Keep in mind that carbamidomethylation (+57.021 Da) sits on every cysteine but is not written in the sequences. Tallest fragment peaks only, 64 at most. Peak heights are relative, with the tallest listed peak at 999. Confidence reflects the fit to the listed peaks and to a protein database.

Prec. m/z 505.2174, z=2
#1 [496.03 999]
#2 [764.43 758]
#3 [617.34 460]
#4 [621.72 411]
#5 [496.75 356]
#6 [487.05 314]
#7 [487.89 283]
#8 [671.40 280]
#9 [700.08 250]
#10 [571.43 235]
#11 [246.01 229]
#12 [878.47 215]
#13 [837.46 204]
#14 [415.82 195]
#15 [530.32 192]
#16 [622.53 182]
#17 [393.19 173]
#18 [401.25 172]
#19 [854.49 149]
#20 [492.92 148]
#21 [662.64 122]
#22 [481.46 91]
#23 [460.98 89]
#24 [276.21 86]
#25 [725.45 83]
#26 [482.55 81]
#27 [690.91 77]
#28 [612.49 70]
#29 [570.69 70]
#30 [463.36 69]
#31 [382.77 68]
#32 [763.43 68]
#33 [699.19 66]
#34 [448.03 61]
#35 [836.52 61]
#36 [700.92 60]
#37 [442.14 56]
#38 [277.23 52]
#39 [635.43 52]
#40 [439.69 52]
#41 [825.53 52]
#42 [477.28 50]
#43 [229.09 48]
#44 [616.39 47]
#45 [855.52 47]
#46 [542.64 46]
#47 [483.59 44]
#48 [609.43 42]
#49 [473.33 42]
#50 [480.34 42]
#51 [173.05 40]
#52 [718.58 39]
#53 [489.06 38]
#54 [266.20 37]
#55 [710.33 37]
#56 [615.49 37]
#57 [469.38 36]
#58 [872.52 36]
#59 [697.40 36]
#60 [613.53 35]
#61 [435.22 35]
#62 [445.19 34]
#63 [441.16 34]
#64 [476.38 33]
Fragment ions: {"b2-17": 229.09, "b2": 246.01, "y6^2+": 382.77, "b3": 393.19, "y3": 401.25, "b4": 480.34, "prec-18^2+": 496.03, "y4": 530.32, "b5": 609.43, "y5": 617.34, "y6": 764.43, "y7": 878.47}
Call: MNFSESER[Label:13C(6)15N(4)] (prob. 0.99)
PTMs: a heavy SILAC label on R8 | Chemical formula: C34[13C]6H62N8[15N]4O16S | Precursor error: -0.8 ppm | Backbone bonds with an ion: 5 of 7 | Protein match: Glutamate-1-semialdehyde 2,1-aminomutase 2 (hemL2, A6QI46) | Species: Staphylococcus aureus | Observed mass: 1008.420 Da | Residues whose order the peaks leave open: S6-R8

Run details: Origin (species): Staphylococcus aureus subsp. aureus str. Newman. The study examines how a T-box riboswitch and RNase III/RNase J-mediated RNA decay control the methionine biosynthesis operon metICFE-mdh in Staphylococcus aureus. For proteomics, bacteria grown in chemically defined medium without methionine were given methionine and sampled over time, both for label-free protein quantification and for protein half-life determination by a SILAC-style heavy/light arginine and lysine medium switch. The digesting enzyme was trypsin. These are CID spectra. Low-resolution MS/MS; allow 0.5 m/z on fragment masses.